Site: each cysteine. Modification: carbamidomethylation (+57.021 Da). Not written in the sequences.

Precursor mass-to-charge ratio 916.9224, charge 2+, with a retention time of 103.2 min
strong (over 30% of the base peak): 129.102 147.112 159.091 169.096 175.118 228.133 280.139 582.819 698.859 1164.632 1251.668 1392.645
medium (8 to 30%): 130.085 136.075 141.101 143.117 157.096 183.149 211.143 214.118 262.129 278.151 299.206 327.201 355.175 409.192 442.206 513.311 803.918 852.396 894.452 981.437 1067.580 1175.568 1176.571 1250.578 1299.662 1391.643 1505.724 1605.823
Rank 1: AAHMQEALEESVQMMK
Confidence: 90%
Other possibilities: none
Modified residues: none; Molecular formula: C75H125N21O26S3; Matched intensity: 24%; Source protein: Talin 1 (TLN1, A0A671YKR0); Location: 1791-1806; Taxon: Sparus aurata; Stretches of unproven order: A1-H3, M4-L8, E10-Q13
What each peak is:
147.112,y1+
278.151,y2+
409.192,y3+
280.139,b3+
852.396,b8+
981.437,b9+
129.102,y1-H2O+
130.085,y1-NH3+
262.129,b3-H2O+
Further peaks fit a co-eluting peptide: VQPAWSPPAGTEVPQLR (2+, m/z 916.99): y1+ 175.118, b2+ 228.133, y4+ 513.311, y10+ 1067.580, y11+ 1164.632, y12+ 1251.668, y15+ 1605.823

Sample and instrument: Organism: Sparus aurata. Sample details: material: skin mucus; treatment: hypoxia. Proteins were subjected to digestion with trypsin. Measurements were performed with Q Exactive as the instrument.